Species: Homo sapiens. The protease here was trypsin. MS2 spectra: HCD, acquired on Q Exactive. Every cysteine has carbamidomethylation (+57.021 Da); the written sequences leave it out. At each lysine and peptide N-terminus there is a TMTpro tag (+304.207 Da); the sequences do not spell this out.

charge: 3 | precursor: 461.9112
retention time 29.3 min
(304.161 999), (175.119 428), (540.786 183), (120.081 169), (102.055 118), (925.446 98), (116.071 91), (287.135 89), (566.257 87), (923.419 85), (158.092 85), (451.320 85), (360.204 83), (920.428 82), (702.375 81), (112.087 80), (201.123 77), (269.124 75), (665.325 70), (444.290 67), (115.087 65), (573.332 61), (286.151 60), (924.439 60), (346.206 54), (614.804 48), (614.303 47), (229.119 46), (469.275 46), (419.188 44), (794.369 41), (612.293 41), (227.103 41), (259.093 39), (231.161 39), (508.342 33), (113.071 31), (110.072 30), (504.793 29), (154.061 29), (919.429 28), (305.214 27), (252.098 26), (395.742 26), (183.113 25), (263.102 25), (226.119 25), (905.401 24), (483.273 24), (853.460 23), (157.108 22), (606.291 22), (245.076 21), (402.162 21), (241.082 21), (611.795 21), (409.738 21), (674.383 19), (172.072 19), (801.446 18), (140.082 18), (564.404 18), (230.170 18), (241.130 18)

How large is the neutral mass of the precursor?
From (m/z − 1.00728) × 3 we get 1382.712 Da.

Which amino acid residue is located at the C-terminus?
Arginine, R.

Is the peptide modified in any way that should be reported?
None to report.

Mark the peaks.
175.119 y1 | 304.161 y2 | 419.188 y3 | 566.257 y4 | 665.325 y5 | 794.369 y6 | 231.161 b1^2+ | 360.204 b3^2+ | 409.738 b4^2+ | 483.273 b5^2+ | 540.786 b6^2+ | 157.108 y1-H2O | 158.092 y1-NH3 | 286.151 y2-H2O | 287.135 y2-NH3 | 402.162 y3-NH3 | 905.401 y7-H2O | 573.332 b2-NH3 | 702.375 b3-NH3 | 801.446 b4-NH3 | 201.123 internal-EV-CO | 229.119 internal-EV | 241.082 internal-EE-H2O | 245.076 internal-DE | 259.093 internal-EE | 263.102 internal-FD | 102.055 immonium E | 112.087 immonium R-NH3 | 120.081 immonium F | 305.214 cleaved tag

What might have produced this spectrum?
REEVFDER [99%]

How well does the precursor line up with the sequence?
The deviation from the calculated m/z of 461.9111 is +0.2 ppm.